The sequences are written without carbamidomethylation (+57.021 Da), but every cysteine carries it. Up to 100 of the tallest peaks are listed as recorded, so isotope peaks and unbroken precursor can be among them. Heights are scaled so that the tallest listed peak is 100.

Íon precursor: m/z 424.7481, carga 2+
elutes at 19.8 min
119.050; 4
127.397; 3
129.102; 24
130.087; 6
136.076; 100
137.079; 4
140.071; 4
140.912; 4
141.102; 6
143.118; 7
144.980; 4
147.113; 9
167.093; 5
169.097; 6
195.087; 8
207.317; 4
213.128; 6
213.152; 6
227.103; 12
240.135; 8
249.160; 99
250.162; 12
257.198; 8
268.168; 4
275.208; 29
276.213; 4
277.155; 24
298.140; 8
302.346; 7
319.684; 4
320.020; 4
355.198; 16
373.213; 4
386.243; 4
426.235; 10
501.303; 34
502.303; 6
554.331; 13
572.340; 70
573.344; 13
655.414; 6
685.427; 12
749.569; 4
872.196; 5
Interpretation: YIAPEKK
Est. probability: 0.99
Alternatives: -
PTMs: none | Precursor error: +1.5 ppm | Share of listed intensity explained: 84% | Bonds covered: 5 of 6 | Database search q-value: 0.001 | Organism: Saccharomyces cerevisiae | Measured neutral mass: 847.482 Da | Order taken from the database: P4-E5
Marked peaks:
147.113	y1
275.208	y2
501.303	y4
572.340	y5
685.427	y6
277.155	b2
129.102	y1-H2O
130.087	y1-NH3
257.198	y2-H2O
386.243	y3-H2O
554.331	y5-H2O
249.160	a2
141.102	int AP-CO
169.097	int AP
227.103	int PE
298.140	int APE
355.198	int PEK
426.235	int APEK
136.076	imm Y
137.079	imm Y iso1
250.162	a2 iso1
276.213	y2 iso1
502.303	y4 iso1
573.344	y5 iso1

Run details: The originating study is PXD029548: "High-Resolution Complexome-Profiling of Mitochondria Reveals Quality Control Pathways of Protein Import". The origin of the sample is Saccharomyces cerevisiae. The sample: material: isolated mitochondria; extract: digitonin-solubilised protein complexes, blue native gel slice; fraction: gel slice 113. Peptides were generated by digestion with trypsin. Measured on Orbitrap Exploris 480.